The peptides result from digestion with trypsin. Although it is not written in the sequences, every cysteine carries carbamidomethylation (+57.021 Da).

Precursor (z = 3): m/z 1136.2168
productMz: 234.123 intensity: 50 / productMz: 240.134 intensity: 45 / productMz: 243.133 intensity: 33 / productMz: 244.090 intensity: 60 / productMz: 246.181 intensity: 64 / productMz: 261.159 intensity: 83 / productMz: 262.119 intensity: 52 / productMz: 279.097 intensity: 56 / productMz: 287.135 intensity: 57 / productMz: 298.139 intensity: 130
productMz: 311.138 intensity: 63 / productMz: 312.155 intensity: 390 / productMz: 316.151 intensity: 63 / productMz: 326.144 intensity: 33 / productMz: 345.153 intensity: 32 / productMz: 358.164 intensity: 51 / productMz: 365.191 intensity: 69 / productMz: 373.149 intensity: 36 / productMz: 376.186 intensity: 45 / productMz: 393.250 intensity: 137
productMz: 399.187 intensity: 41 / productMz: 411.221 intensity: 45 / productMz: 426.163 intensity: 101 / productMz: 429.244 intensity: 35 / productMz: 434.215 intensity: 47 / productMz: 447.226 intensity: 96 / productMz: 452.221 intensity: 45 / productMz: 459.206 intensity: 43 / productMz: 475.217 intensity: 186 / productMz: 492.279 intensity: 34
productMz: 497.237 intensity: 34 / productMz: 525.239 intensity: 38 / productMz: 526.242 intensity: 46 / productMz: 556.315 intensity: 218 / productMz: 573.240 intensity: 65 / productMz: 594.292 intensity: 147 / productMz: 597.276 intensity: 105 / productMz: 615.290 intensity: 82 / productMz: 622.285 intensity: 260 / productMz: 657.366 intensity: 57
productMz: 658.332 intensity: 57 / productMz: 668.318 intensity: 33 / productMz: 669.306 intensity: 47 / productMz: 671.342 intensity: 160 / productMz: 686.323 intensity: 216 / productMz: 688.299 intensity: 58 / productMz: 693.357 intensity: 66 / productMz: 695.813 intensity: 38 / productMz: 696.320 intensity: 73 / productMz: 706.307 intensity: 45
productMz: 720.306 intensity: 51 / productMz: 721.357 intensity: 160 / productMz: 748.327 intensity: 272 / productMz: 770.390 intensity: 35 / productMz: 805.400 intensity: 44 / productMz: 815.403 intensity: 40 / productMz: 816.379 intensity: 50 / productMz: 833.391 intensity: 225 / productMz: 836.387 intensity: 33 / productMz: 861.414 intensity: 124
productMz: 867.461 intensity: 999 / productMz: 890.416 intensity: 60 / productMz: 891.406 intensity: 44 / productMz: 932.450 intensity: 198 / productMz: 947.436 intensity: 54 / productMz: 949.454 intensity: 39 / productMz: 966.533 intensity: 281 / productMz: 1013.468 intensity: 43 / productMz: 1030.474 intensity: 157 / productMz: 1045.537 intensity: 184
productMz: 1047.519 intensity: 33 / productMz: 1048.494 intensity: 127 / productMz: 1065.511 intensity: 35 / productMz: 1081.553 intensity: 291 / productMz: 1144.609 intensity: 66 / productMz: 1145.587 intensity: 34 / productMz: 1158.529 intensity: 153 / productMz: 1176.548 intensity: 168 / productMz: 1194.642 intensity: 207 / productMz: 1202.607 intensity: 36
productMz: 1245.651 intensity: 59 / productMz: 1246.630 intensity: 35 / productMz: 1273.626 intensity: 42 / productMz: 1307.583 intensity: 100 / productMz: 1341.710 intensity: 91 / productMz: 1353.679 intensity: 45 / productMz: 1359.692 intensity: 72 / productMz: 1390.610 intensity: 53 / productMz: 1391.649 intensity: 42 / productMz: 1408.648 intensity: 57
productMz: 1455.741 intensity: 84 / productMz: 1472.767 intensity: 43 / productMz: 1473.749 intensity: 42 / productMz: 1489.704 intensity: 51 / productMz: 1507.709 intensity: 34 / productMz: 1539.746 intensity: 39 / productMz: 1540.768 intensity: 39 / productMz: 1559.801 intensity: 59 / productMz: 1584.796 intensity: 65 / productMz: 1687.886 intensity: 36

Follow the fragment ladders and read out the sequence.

Converting the precursor at m/z 1136.2168 (3+) to neutral mass gives 3405.629 Da.

The y series is read from the C-terminus and starts from water plus a proton (19.018):
y2 246.181: +227.163 = perhaps K + V (order unknown)
y3 393.250: +147.069 = F
y4 556.315: +163.065 = Y
y5 671.342: +115.027 = D
y7 867.461: +196.119 = perhaps P + V (order unknown)
y8 966.533: +99.072 = V
y9 1081.553: +115.020 = D
y10 1194.642: +113.089 = L/I
y11 1341.710: +147.068 = F
y12 1455.741: +114.031 = N
y13 1584.796: +129.055 = E
Subtracting the last y ion from MH+: 1821.84 = an unresolved gap

b ladder (N-terminus first), start = proton (1.007):
b 365.191: +364.184 = an unresolved gap
b 452.221: +87.030 = S
b 615.290: +163.069 = Y
b 686.323: +71.033 = A
b 833.391: +147.068 = F
b 890.416: +57.025 = G
b 947.436: +57.020 = G
b 1048.494: +101.058 = T
b 1176.548: +128.054 = Q
b 1307.583: +131.035 = M
b 1408.648: +101.065 = T
b 1507.709: +99.061 = V

b 1507.709 plus y 1584.796 differs from the neutral mass plus two protons by 315.14 = perhaps E + W (order unknown)

The steps fix (364.184 Da)SYAFGGTQMTV(315.14 Da)ENFLDV(196.119 Da)DYF(227.163 Da), where a mass stands for residues that they leave open. Each L may be isoleucine.

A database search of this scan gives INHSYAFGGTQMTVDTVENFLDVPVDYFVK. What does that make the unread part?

INH accounts for the 364.184 gap (calc. 364.186).
DTV accounts for the 315.14 gap (calc. 315.143).
PV accounts for the 196.119 gap (calc. 196.121).
VK accounts for the 227.163 gap (calc. 227.163).
The whole peptide comes to 3405.623 Da, against 3405.629 measured.

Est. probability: 99%
Labelled peaks:
234.12  internal NF-28
246.18  y2
261.16  internal FL
262.12  internal NF
279.10  internal DY
287.14  internal GTQ
298.14  internal TVD-18
311.14  internal YF
312.16  internal DVP
316.15  internal TVD
365.19  b3
376.19  internal FLD
393.25  y3
411.22  internal DVPV
426.16  internal DYF
434.22  b4-18
452.22  b4
475.22  internal PVDY
556.32  y4
597.28  b5-18
615.29  b5
622.29  internal PVDYF
658.33  a6
668.32  b6-18
669.31  b6-17
671.34  y5
686.32  b6
695.81  b13-18^2
721.36  internal PVDYFV
805.40  a7
816.38  b7-17
833.39  b7
867.46  y7
890.42  b8
947.44  b9
966.53  y8
1030.47  b10-18
1048.49  b10
1081.55  y9
1158.53  b11-18
1176.55  b11
1194.64  y10
1307.58  b12
1341.71  y11
1390.61  b13-18
1408.65  b13
1455.74  y12
1489.70  b14-18
1507.71  b14
1584.80  y13